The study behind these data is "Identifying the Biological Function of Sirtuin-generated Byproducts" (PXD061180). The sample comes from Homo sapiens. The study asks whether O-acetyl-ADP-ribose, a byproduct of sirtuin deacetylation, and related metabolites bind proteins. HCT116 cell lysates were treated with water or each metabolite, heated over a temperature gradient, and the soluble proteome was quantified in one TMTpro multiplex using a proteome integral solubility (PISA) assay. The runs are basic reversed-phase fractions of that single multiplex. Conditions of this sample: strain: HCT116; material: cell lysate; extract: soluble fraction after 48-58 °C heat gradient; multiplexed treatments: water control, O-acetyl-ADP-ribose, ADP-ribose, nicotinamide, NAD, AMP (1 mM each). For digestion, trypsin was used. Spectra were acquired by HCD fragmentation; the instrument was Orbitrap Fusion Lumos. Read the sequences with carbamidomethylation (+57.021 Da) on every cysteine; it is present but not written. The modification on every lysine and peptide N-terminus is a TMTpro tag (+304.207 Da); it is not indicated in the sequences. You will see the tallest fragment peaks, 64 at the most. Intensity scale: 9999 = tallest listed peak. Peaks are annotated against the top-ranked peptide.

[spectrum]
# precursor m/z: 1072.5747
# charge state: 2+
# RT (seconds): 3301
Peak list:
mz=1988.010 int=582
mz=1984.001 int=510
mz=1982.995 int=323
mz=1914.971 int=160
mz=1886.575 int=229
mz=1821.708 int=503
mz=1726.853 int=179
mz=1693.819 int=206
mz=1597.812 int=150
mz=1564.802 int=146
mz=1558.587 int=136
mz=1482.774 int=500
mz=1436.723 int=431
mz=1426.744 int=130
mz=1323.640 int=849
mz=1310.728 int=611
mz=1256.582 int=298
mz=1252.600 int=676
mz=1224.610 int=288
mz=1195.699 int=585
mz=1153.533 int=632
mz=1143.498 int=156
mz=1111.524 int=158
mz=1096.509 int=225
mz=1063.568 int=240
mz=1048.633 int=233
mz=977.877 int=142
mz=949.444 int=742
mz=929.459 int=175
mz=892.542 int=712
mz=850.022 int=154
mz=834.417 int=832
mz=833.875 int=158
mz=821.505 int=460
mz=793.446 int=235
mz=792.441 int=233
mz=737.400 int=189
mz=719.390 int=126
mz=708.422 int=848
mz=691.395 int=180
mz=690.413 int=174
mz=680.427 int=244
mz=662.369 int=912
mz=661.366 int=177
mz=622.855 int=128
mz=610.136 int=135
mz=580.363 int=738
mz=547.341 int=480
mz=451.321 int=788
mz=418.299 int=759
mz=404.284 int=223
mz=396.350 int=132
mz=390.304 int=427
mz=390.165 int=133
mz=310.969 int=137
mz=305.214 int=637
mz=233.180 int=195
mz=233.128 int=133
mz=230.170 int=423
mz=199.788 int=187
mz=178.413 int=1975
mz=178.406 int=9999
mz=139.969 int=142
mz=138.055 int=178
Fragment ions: 305.214 tag ion, 390.304 a1, 418.299 b1, 451.321 y1, 547.341 b2, 580.363 y2, 662.369 b3, 690.413 y3-H2O, 691.395 y3-NH3, 708.422 y3, 719.390 b4, 821.505 y4, 834.417 b5, 892.542 y5, 949.444 b6, 1048.633 y7, 1063.568 prec-H2O++, 1096.509 b7, 1153.533 b8, 1195.699 y8, 1224.610 a9, 1252.600 b9, 1310.728 y9, 1323.640 b10, 1436.723 b11, 1482.774 y11, 1597.812 y12, 1693.819 b13, 1726.853 y13
Candidates, best first:
1. IEDGN[Deamidated]DFGVAIQEK - 0.99
Mods: deamidation on N5
Calculated monoisotopic mass: 2143.1294 Da
Error: +2.5 ppm
Cleavages seen: 13 of 13
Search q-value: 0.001
Observed mass: 2143.135 Da
Residues whose order the peaks leave open: none